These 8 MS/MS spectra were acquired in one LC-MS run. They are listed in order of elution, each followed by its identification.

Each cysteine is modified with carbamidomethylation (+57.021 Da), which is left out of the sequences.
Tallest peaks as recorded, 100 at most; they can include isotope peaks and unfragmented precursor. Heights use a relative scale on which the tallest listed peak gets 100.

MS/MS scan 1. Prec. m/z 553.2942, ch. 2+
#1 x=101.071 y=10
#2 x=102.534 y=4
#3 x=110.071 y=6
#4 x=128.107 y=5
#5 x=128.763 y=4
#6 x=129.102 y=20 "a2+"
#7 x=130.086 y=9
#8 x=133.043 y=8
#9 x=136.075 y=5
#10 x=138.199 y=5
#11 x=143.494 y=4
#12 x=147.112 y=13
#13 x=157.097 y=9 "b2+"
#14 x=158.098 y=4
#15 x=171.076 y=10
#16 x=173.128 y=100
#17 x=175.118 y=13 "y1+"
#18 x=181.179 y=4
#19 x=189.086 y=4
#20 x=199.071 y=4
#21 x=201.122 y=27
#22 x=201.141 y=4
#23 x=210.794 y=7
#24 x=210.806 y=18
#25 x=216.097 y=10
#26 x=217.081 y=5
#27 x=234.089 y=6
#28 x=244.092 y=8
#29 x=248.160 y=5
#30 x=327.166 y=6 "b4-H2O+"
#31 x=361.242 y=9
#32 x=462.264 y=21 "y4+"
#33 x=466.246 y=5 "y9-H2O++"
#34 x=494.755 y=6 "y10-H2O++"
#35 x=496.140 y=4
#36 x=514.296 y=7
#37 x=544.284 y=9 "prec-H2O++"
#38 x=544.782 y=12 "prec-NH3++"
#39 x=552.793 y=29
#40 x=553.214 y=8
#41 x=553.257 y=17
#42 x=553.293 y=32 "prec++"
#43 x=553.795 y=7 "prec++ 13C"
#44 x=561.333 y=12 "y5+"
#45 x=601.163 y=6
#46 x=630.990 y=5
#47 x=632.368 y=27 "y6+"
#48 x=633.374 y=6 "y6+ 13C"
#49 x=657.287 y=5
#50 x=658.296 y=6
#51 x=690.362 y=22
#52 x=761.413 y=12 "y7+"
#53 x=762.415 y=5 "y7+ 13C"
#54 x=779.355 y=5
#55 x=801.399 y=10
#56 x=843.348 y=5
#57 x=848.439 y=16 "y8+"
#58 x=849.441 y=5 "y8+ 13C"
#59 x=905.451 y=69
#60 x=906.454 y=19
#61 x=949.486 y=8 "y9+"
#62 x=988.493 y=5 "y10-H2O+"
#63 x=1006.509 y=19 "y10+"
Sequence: VGTSEAVTVSR
How sure: 0.99
Could also be: none

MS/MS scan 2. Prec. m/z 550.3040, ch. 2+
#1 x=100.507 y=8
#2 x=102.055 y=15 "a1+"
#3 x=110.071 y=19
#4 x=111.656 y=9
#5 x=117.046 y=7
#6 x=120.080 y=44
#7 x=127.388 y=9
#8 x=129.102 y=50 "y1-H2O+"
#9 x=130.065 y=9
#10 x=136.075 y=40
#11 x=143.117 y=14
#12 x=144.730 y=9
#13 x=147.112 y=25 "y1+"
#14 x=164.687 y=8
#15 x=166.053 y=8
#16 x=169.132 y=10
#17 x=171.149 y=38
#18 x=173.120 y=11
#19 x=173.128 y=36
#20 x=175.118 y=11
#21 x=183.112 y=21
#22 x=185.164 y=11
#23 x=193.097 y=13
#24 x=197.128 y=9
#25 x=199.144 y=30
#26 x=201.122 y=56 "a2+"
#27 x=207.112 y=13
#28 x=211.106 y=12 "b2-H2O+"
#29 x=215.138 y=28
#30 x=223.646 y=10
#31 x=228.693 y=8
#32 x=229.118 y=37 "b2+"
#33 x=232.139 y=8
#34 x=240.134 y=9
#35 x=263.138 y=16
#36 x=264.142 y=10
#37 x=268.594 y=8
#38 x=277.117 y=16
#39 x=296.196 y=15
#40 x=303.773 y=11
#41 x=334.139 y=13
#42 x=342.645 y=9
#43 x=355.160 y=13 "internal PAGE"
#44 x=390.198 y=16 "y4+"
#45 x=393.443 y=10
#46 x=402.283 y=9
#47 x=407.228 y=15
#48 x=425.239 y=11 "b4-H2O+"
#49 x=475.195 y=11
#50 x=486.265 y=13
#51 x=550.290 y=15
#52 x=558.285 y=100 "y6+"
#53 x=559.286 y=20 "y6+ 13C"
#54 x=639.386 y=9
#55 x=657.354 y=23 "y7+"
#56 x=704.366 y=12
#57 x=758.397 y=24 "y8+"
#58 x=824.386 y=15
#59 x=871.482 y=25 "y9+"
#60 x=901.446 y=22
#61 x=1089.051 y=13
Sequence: EVITVPAGEGK
How sure: 0.99
Could also be: none

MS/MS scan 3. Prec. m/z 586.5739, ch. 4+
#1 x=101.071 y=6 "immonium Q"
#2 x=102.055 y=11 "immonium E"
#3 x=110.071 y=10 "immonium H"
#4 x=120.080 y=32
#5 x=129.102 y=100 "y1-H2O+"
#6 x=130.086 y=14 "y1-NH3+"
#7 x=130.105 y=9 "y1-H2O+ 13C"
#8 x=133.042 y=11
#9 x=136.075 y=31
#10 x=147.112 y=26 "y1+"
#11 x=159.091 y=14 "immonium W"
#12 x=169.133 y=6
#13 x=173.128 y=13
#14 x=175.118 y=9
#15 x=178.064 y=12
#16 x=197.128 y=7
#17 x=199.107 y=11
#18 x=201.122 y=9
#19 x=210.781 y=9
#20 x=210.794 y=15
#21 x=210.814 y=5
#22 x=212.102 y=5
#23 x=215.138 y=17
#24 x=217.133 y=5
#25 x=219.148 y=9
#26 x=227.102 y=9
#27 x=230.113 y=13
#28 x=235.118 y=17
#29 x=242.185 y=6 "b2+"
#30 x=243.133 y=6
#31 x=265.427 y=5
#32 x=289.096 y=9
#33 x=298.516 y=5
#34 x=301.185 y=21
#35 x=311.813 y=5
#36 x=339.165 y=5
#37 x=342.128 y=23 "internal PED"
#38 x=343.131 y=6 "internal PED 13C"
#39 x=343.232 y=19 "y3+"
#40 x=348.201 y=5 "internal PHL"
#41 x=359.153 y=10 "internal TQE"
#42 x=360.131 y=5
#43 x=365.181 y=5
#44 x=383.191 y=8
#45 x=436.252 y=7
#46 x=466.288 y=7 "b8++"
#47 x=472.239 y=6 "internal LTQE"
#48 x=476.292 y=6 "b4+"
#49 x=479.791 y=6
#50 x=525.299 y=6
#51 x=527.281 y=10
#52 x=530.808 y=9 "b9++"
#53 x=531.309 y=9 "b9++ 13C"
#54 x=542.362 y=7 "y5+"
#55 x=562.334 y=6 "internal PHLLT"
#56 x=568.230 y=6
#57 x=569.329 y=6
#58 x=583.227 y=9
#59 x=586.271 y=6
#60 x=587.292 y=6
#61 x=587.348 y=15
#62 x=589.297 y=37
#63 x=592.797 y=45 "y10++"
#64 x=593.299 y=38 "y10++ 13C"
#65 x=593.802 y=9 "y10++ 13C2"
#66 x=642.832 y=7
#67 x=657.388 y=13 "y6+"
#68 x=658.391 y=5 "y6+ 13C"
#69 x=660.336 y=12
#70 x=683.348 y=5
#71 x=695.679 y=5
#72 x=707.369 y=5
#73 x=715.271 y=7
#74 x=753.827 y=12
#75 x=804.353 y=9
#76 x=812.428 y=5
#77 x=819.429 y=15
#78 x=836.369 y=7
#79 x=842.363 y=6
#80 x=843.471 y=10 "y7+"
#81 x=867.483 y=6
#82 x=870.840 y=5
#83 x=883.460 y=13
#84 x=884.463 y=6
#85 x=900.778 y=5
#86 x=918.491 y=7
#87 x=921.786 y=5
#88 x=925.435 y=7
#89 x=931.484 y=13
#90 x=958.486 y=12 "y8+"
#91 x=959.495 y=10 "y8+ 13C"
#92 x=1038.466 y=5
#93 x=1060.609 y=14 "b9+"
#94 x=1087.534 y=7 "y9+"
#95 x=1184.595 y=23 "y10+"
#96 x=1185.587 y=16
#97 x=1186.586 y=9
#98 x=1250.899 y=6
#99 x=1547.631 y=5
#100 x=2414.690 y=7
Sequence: LKPHLLTQEVPEDWDAKPVK
How sure: 0.99
Could also be: none

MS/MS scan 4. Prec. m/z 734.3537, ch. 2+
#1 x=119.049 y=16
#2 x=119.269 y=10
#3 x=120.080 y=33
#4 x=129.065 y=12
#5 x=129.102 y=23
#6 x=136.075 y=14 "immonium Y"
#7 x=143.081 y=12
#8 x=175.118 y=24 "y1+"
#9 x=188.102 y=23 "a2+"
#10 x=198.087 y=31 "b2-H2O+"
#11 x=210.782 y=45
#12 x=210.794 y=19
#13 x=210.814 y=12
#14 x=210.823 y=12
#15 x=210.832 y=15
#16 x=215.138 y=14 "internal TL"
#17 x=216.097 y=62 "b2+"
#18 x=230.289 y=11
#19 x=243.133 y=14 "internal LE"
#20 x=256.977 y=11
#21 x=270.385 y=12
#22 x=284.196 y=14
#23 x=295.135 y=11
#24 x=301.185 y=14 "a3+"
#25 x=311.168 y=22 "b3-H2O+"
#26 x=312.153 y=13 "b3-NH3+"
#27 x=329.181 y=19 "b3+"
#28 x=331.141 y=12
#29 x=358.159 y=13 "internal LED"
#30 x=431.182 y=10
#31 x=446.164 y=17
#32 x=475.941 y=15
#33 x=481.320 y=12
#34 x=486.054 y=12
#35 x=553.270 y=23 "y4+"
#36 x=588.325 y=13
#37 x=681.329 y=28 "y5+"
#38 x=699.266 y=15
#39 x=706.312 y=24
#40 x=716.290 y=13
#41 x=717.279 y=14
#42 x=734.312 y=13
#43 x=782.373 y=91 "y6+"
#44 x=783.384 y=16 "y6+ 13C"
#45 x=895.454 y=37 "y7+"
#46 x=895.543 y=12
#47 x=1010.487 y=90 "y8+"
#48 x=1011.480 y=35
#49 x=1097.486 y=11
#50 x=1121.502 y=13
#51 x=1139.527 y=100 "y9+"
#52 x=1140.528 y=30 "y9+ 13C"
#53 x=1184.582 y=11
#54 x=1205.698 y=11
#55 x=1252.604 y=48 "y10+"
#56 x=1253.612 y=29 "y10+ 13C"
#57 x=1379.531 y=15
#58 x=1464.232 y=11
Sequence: NTLEDITQTNYR
How sure: 0.90
Could also be: none

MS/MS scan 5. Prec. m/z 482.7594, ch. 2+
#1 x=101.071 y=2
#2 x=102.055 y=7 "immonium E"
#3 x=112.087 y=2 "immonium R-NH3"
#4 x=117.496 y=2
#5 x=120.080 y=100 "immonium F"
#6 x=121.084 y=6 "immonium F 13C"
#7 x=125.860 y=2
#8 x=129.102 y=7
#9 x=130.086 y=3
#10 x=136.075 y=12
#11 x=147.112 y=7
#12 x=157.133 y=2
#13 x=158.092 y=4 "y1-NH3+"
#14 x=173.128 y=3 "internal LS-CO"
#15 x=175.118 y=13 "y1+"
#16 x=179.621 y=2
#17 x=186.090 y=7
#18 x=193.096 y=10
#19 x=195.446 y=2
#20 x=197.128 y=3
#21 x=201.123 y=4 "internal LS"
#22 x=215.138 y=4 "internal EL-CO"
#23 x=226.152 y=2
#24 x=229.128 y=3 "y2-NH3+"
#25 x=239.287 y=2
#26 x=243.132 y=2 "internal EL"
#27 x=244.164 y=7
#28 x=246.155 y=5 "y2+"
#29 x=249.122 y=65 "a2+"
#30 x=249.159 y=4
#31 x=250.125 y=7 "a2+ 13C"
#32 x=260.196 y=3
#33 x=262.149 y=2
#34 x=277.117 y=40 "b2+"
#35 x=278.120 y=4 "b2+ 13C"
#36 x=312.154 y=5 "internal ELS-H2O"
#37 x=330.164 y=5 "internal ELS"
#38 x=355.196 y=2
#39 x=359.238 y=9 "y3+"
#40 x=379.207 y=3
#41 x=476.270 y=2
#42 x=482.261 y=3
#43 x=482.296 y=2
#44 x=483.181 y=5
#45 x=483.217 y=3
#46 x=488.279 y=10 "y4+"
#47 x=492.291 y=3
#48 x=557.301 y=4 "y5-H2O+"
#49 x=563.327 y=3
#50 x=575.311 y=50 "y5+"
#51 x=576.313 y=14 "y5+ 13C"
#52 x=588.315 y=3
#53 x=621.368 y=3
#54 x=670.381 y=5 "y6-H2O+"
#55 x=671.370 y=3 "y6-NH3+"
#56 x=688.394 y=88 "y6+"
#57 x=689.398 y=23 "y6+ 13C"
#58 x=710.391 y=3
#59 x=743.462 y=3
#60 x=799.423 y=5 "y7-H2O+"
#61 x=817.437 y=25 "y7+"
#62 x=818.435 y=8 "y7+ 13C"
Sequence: FELSELAR
How sure: 0.99
Could also be: none

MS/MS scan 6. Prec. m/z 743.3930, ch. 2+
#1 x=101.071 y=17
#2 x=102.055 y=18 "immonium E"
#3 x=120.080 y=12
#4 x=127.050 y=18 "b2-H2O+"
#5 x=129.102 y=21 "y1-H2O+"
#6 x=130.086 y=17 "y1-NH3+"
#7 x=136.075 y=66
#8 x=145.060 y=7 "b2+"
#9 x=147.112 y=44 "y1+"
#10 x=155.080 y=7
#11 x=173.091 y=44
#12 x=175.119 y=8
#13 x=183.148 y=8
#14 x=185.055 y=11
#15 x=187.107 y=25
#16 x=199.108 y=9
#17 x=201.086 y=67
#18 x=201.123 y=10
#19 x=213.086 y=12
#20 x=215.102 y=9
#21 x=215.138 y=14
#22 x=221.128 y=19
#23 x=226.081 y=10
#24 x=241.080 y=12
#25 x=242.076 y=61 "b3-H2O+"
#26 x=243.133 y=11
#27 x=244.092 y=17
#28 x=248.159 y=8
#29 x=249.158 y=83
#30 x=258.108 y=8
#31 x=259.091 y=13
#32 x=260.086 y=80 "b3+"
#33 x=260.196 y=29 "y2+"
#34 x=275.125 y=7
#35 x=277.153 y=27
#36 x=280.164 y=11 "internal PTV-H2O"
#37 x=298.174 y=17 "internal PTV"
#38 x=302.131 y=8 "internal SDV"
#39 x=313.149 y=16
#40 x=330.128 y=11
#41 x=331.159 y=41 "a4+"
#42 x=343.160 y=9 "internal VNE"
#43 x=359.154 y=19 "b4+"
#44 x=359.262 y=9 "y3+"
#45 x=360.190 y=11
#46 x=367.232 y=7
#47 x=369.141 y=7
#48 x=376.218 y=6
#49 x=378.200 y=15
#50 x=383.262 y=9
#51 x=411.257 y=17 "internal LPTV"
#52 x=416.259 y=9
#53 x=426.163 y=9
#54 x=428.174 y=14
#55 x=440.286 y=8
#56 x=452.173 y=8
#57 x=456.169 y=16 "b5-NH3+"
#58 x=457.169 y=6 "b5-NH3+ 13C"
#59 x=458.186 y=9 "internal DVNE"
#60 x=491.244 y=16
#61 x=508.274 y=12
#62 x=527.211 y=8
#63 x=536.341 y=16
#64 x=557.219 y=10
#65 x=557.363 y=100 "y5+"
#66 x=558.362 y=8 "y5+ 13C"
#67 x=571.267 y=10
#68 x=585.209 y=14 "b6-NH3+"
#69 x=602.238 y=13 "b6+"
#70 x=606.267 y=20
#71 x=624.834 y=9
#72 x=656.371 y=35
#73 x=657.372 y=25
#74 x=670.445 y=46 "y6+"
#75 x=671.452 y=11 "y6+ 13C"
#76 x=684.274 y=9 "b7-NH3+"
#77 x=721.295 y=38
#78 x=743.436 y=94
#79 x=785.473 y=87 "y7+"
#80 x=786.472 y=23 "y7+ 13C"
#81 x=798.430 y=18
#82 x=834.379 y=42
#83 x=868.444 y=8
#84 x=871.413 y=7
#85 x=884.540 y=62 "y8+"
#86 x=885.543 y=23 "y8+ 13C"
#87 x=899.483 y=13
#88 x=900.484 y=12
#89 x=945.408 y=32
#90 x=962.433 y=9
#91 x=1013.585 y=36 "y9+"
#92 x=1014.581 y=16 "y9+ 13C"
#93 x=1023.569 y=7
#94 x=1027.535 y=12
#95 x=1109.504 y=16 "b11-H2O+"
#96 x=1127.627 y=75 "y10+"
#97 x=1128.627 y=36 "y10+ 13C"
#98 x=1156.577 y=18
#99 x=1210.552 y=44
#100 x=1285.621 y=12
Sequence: GSDVNEVDLPTVIK
How sure: 0.99
Could also be: none

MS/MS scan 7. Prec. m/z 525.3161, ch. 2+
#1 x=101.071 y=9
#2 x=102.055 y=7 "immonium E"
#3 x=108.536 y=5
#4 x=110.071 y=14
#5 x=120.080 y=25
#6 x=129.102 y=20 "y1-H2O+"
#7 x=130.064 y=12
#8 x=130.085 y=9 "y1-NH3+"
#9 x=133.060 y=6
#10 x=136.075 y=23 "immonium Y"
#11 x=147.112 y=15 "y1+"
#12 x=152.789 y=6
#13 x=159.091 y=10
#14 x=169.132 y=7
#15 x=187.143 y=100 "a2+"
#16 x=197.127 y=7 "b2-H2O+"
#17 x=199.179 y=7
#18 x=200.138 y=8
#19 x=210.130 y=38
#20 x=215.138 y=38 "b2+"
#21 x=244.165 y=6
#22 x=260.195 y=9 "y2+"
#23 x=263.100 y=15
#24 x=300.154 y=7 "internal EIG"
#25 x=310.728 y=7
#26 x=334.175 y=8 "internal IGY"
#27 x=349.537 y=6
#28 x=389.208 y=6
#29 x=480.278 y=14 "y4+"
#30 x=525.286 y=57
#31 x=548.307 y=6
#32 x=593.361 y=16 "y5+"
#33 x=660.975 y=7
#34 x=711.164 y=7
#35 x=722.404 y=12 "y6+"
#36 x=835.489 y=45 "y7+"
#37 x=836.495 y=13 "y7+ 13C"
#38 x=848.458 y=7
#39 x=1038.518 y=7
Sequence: TILEIGYLK
How sure: 0.99
Could also be: none

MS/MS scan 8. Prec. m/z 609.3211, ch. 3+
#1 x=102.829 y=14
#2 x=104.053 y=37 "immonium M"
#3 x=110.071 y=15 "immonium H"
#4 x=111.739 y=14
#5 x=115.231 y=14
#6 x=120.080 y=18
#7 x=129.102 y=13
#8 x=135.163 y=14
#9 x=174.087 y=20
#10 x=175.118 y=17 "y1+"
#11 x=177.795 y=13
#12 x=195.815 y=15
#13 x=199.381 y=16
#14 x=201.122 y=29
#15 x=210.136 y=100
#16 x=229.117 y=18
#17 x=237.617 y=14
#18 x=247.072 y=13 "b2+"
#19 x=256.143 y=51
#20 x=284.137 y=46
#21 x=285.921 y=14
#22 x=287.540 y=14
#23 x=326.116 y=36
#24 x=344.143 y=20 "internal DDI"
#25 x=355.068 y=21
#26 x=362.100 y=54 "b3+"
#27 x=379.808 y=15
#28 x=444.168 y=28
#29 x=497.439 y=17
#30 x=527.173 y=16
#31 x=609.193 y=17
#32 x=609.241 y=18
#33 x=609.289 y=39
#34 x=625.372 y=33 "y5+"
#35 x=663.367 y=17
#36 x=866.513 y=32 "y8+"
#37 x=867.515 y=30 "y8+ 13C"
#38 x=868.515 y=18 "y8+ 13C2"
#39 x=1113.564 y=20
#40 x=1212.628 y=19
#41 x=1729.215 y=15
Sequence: MDDIVEGTVGALHILSR
How sure: 0.90
Could also be: none

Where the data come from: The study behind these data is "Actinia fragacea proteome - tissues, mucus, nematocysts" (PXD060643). The material is from Actinia fragacea. Recorded for this sample: extract: SDT buffer protein extract, trypsin digest. Cleaved with trypsin. Spectra were acquired on Q Exactive HF.